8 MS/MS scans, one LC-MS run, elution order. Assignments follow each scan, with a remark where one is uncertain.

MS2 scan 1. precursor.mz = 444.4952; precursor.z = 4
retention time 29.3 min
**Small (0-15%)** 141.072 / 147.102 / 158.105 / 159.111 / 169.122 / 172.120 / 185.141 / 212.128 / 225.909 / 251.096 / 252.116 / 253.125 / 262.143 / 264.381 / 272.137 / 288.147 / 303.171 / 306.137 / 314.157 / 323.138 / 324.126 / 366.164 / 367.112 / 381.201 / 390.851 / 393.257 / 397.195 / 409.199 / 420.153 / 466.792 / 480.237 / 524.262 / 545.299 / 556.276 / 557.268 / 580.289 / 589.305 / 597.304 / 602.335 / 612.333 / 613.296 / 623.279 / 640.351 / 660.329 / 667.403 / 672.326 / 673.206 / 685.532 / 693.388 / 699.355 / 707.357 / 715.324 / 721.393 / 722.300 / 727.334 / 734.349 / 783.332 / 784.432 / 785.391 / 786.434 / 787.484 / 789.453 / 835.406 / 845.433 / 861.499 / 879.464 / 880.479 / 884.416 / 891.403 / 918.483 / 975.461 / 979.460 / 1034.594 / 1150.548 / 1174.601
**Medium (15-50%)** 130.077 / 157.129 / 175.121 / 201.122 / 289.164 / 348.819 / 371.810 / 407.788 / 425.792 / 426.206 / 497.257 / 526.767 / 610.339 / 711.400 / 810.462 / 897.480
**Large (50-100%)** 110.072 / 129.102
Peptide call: AIKELADHSVTLAHNR
Match probability: 90%
Fragment ions: 175.121 [y1]; 289.164 [y2]; 497.257 [y4]; 610.339 [y5]; 711.400 [y6]; 810.462 [y7]; 897.480 [y8]; 272.137 [y2-NH3]; 409.199 [y3-NH3]; 480.237 [y4-NH3]; 693.388 [y6-H2O]; 879.464 [y8-H2O]; 880.479 [y8-NH3]; 110.072 [imm. H]

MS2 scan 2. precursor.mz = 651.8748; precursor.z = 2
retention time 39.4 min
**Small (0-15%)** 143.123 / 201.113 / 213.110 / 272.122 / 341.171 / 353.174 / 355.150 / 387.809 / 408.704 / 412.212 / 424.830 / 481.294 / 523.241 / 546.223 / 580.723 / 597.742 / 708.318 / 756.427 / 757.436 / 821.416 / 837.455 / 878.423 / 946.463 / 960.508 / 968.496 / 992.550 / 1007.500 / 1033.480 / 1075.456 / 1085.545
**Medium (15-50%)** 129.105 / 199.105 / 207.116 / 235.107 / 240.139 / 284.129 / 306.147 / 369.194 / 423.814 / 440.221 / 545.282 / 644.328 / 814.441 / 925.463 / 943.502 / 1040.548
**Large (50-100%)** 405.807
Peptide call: SFALKPAAEAVAK
Match probability: 90%
Fragment ions: 756.427 [y8]; 235.107 [b2]; 306.147 [b3]; 207.116 [a2]

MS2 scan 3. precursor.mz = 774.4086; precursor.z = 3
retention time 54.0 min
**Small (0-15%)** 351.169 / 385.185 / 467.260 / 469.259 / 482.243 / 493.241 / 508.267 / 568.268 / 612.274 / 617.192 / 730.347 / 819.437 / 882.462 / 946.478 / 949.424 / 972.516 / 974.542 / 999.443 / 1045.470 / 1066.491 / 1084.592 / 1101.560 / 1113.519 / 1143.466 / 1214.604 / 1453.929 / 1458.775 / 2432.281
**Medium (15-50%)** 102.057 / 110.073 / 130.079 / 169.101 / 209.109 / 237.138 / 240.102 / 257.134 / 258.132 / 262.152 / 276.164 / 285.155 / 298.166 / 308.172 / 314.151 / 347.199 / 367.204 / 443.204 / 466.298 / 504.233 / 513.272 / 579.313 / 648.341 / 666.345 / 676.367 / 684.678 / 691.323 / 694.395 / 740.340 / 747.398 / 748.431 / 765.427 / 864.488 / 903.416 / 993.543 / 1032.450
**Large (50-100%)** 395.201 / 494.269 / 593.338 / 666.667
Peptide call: SVAHVVTAVELNEGQQQALAEK
Match probability: 90%
Fragment ions: 347.199 [y3]; 972.516 [y9]; 1101.560 [y10]; 395.201 [b4]; 494.269 [b5]; 593.338 [b6]; 694.395 [b7]; 765.427 [b8]; 864.488 [b9]; 993.543 [b10]; 676.367 [b7-H2O]; 666.345 [b13-H2O^2]; 308.172 [internal VAH]; 385.185 [internal QQQ]; 102.057 [imm. E]; 110.073 [imm. H]

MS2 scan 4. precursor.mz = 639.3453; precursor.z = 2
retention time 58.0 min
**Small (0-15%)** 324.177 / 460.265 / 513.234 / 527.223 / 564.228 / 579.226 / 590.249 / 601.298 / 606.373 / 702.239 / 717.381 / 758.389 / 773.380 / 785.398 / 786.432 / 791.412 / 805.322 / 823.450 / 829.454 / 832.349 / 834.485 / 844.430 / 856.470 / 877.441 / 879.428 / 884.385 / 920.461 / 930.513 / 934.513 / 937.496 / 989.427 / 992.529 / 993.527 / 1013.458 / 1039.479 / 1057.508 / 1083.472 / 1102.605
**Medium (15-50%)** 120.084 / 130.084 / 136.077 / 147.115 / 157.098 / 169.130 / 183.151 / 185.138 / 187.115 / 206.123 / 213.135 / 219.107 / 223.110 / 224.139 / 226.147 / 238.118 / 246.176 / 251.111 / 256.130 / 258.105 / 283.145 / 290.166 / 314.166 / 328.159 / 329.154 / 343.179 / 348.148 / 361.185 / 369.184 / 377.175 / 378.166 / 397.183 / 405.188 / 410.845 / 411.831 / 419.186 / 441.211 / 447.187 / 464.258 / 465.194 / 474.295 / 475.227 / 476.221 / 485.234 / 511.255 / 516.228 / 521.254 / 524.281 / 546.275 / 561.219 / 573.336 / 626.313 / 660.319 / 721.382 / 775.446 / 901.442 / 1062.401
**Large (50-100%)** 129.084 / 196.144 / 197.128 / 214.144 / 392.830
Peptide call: TSPSAIDAAFAVK
Match probability: 90%
Fragment ions: 147.115 [y1]; 246.176 [y2]; 721.382 [y7]; 834.485 [y8]; 992.529 [y10]; 130.084 [y1-NH3]

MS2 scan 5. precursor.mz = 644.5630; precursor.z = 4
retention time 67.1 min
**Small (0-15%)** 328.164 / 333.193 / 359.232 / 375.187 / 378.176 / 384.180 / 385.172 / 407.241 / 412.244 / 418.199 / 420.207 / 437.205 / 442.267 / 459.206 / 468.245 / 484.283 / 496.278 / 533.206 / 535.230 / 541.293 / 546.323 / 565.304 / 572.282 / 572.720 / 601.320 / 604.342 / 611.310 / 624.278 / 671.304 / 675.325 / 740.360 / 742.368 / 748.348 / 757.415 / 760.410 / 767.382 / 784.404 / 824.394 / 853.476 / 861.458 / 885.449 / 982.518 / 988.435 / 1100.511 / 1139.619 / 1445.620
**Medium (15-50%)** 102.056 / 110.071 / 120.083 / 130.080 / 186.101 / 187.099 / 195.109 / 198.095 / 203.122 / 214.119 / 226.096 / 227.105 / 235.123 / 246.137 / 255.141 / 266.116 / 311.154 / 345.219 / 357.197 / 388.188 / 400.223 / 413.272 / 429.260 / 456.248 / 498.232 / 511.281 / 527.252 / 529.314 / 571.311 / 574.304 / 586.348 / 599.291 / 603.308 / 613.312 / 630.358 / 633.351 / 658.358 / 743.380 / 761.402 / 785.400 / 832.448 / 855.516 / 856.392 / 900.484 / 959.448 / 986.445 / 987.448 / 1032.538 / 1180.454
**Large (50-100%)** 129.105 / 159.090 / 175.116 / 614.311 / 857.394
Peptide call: RGTLTENQQTMWDEKWPELGR
Match probability: 80%
Alternatives: something unlisted (prob. 20%)
Fragment ions: 175.116 [y1]; 345.219 [y3]; 571.311 [y5]; 959.448 [y15^2]; 529.314 [b5]; 658.358 [b6]; 456.248 [y4-H2O]; 740.360 [y6-NH3]; 102.056 [imm. E]; 159.090 [imm. W]

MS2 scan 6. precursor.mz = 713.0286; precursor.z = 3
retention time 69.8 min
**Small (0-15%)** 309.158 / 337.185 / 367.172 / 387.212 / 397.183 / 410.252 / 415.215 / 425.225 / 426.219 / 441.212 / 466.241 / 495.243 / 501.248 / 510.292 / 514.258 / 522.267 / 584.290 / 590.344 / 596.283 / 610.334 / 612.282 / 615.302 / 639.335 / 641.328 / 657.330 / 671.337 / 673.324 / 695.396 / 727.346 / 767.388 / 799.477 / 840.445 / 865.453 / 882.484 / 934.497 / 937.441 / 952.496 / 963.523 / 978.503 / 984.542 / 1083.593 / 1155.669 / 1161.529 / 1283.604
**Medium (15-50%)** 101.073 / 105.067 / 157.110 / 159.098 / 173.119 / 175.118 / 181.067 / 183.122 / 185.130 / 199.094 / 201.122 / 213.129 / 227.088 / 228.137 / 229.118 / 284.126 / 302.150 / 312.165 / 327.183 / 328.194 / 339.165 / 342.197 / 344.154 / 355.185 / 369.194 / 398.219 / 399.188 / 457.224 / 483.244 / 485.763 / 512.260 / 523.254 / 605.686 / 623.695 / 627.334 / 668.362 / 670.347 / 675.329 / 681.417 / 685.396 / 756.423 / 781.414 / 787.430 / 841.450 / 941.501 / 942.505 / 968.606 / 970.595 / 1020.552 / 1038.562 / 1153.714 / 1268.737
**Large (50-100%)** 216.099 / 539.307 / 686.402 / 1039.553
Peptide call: ATQNLVEVEDPTGLMGGIHR
Match probability: 90%
Fragment ions: 175.118 [y1]; 539.307 [y5]; 670.347 [y6]; 840.445 [y8]; 941.501 [y9]; 1038.562 [y10]; 627.334 [b6]; 157.110 [y1-H2O]; 1020.552 [y10-H2O]; 284.126 [b3-NH3]; 397.183 [b4-H2O]; 101.073 [imm. Q]

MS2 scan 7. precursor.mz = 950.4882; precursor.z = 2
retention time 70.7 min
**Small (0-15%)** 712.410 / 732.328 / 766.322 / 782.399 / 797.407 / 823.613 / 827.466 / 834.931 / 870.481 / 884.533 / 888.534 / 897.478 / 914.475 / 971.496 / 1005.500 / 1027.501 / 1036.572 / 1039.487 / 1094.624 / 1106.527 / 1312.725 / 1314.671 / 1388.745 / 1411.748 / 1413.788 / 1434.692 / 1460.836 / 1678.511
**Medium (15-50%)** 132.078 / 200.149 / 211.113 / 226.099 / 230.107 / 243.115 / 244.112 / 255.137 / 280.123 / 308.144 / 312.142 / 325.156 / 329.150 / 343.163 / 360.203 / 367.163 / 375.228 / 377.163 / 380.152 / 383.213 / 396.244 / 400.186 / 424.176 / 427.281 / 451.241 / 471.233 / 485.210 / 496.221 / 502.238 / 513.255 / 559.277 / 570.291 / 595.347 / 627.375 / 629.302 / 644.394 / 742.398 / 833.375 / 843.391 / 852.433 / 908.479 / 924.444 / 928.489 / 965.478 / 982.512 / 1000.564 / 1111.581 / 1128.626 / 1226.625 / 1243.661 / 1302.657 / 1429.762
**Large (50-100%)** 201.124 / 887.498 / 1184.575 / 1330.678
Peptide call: DLNQVSDQIQDRLLDK
Match probability: 99%
Fragment ions: 375.228 [y3]; 887.498 [y7]; 1000.564 [y8]; 1128.626 [y9]; 1243.661 [y10]; 1330.678 [y11]; 1429.762 [y12]; 343.163 [b3]; 570.291 [b5]; 627.375 [y5-NH3]; 742.398 [y6-NH3]; 870.481 [y7-NH3]; 1226.625 [y10-NH3]; 1411.748 [y12-H2O]; 325.156 [b3-H2O]; 201.124 [a2]

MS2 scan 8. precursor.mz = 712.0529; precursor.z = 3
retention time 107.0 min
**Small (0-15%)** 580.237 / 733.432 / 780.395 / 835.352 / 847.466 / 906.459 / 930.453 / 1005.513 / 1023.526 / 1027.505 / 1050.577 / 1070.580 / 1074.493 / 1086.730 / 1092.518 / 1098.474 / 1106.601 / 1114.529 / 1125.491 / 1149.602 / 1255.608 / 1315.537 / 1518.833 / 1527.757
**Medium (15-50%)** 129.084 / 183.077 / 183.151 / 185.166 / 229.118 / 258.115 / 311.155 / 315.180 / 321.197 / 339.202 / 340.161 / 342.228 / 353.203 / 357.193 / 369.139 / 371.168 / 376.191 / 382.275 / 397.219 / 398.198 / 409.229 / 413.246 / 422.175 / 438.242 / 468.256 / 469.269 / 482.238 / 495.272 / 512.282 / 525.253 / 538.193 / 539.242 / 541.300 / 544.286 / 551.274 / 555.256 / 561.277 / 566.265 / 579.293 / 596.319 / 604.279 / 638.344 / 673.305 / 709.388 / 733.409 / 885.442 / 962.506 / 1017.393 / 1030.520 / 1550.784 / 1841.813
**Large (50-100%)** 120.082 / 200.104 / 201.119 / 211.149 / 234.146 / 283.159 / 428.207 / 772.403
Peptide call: AQIDIPLQEQLIVEFYSK
Match probability: 90%
Fragment ions: 234.146 [y2]; 544.286 [y4]; 772.403 [y6]; 200.104 [b2]; 428.207 [b4]; 541.300 [b5]; 638.344 [b6]; 1023.526 [y17-NH3^2]; 183.077 [b2-NH3]; 733.432 [b7-H2O]; 339.202 [internal PLQ]; 376.191 [internal VEF]; 709.388 [internal PLQEQL]; 120.082 [imm. F]

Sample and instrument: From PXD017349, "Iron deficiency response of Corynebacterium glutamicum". Organism(s): Corynebacterium glutamicum ATCC 13032. The study examines how the soil bacterium Corynebacterium glutamicum adjusts its proteome to iron limitation during growth in glucose minimal medium. Wild-type cells were grown with regular (36 µM) or low (1 µM) iron in biological triplicates, with technical replicates, and harvested in late exponential phase. They were analysed by shotgun nanoLC-MS/MS and SWATH-MS quantification. Cells disrupted by bead beating; soluble proteins digested in solution with trypsin; ultrafiltered through a 10 kDa filter; nanoLC-MS/MS shotgun (DDA) and SWATH-MS on a TripleTOF 6600. Conditions of this sample: strain: ATCC 13032; genotype: wild type; material: cells; medium: glucose minimal medium; time: late exponential phase; treatment: regular iron; dose: 36 µM iron. Proteins were cut into peptides with trypsin. Mass spectrometer: TripleTOF 6600.